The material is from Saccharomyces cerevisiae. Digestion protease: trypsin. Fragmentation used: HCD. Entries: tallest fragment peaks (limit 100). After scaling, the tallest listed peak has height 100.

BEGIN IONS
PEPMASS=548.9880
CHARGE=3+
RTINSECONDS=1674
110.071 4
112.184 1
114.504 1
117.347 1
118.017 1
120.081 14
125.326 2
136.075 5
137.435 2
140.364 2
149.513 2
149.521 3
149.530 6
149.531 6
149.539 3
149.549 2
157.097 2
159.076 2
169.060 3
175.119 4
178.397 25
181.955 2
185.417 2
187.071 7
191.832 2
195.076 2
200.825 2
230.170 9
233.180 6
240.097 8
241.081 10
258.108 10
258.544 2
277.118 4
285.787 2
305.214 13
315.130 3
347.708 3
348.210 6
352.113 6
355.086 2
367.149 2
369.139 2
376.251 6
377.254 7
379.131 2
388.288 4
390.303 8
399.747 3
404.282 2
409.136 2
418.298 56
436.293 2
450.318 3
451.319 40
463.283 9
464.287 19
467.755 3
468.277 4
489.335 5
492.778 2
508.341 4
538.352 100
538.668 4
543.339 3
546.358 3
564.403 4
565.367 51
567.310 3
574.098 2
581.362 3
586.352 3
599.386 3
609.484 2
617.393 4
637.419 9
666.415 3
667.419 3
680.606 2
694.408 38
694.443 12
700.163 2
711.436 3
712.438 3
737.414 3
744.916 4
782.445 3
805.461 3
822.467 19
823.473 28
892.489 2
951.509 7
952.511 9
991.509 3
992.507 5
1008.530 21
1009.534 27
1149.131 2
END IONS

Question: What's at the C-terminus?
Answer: Lysine [K].

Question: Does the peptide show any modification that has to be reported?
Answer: Yes. Reportable: a TMTpro tag on the N-terminus and a TMTpro tag on K9.

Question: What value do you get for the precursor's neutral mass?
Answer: Using (m/z − 1.00728) × 3, the mass is 1643.942 Da.

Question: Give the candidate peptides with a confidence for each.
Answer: (+304.21)-LFEQEGVSK(+304.21) (secure, 99%)

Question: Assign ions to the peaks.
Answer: 120.081 Imm-F | 157.097 GV internal | 159.076 EG-CO internal | 169.060 EG-H2O internal | 187.071 EG internal | 240.097 EQ-H2O internal | 258.108 EQ internal | 277.118 FE internal | 305.214 cleaved tag | 315.130 QEG internal | 390.303 a1 | 418.298 b1 | 451.319 y1 | 538.352 y2 | 565.367 b2 | 637.419 y3 | 666.415 a3 | 694.408 b3 | 694.443 y4 | 822.467 b4 | 951.509 b5 | 991.509 b6-NH3 | 1008.530 b6